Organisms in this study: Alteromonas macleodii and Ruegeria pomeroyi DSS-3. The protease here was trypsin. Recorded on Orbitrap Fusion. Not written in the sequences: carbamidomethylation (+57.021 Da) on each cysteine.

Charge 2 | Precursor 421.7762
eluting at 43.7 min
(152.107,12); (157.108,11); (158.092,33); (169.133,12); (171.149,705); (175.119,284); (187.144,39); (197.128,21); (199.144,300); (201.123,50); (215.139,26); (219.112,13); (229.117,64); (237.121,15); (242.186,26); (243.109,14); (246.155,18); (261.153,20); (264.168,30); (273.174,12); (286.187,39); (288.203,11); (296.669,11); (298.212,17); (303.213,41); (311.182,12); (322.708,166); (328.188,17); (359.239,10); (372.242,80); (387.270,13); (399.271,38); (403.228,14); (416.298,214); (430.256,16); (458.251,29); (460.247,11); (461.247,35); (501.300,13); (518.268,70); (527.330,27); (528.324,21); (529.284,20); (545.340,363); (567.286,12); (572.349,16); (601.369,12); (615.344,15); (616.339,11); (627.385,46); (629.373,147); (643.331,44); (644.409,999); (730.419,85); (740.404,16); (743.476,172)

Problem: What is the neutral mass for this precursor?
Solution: It comes to 841.538 Da, via (m/z − 1.00728) × 2.

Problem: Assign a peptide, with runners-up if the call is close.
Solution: VVVELKR
Reliability: 99%

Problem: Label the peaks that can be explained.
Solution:
175.119	y1
303.213	y2
416.298	y3
545.340	y4
273.174	y4 2+
644.409	y5
322.708	y5 2+
743.476	y6
372.242	y6 2+
199.144	b2
298.212	b3
157.108	y1-H2O
158.092	y1-NH3
286.187	y2-NH3
399.271	y3-NH3
527.330	y4-H2O
264.168	y4-H2O 2+
627.385	y5-NH3
171.149	a2
201.123	internal VE-CO
229.117	internal VE
242.186	internal LK
328.188	internal VVE

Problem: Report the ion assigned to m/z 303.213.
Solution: m/z 303.213 represents y2, namely the last 2 residues (KR), charge 1+.

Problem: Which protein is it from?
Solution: DNA gyrase subunit A (gyrA, Q5LRS4, Ruegeria pomeroyi), residues 317 to 323.